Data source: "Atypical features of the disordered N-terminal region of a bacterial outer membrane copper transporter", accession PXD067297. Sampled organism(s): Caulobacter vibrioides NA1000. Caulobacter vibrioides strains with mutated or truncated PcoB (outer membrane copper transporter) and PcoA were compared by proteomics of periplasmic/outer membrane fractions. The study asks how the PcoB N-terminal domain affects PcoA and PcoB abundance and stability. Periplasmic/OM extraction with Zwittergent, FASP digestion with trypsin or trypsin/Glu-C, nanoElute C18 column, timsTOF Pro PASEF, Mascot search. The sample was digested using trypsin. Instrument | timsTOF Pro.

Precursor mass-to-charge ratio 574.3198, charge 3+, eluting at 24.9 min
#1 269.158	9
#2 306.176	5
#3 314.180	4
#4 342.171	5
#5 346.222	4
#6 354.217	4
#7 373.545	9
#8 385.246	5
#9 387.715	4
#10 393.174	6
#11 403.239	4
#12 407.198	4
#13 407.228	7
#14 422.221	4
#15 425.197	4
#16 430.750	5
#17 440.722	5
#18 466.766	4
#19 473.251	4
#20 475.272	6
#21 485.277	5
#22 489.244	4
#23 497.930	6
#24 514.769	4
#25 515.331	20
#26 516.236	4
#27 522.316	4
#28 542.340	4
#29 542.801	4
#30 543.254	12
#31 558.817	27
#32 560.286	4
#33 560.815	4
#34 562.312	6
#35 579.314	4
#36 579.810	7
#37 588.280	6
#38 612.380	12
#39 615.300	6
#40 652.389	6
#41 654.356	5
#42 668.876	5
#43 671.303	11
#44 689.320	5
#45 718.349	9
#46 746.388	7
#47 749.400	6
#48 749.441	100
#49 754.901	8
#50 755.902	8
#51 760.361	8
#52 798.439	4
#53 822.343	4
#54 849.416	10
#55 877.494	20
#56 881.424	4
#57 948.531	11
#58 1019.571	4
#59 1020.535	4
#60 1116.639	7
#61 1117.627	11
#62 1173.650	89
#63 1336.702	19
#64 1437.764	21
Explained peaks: {"515.331": "y5", "652.389": "y6 +H", "749.441": "y7 +P", "877.494": "y8 +Q", "948.531": "y9 +A", "1019.571": "y10 +A", "1116.639": "y11 +P", "558.817": "y11²⁺", "1173.650": "y12 +G", "1336.702": "y13 +Y", "1437.764": "y14 +T", "754.901": "y15²⁺ +A", "385.246": "b4", "746.388": "y15-NH3²⁺", "393.174": "internal ATYG"}
First choice: IVATYGPAAQPHAVAVR (confidence 99%)
Mods: none
Formula: C78H125N23O21
Precursor mass error: -2.6 ppm
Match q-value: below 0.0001
From protein: GT1 family glyscosyl transferase (CCNA_01055, A0A0H3C5D1)
Position in protein: 127-143
Taxon: Caulobacter vibrioides
Measured neutral mass: 1719.938 Da
Order not shown by the fragments: I1-V2, A13-R17